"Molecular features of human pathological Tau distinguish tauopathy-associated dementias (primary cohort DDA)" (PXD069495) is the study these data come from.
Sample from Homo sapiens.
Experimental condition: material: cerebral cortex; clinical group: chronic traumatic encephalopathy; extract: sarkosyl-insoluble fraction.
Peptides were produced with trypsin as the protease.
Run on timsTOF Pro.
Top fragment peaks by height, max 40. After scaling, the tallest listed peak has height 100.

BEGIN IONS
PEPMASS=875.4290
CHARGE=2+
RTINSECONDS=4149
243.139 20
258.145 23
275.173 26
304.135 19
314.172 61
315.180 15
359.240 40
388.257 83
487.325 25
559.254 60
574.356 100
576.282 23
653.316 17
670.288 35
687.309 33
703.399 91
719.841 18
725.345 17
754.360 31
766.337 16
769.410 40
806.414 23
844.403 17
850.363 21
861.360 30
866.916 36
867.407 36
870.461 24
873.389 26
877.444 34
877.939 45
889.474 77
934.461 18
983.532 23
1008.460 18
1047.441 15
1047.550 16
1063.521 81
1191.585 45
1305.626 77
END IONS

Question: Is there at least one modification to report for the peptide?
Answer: Yes. On the peptide: propionamide on C7.

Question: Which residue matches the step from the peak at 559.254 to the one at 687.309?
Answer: The spacing of 128.055 matches glutamine (Q), whose residue mass is 128.059.

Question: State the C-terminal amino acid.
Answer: K = lysine.

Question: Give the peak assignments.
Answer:
ion	m/z
y2 +QK	275.17
y3 +L	388.26
y4 +V	487.33
y5 +S	574.36
y6 +E	703.40
y7 +W	889.47
y8 +C[Propionamide]	1063.52
y9 +Q	1191.59
y10 +N	1305.63
y10++	653.32
y12++ +AM	754.36
b3 +LEA	314.17
b5 +MN	559.25
b6 +Q	687.31
b7 +C[Propionamide]	861.36
b8 +W	1047.44
y2-NH3	258.15
b6-NH3	670.29
precursor-NH3++	866.92

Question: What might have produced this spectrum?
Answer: LEAMNQC[Propionamide]WESVLQK
Confidence in the match: 99%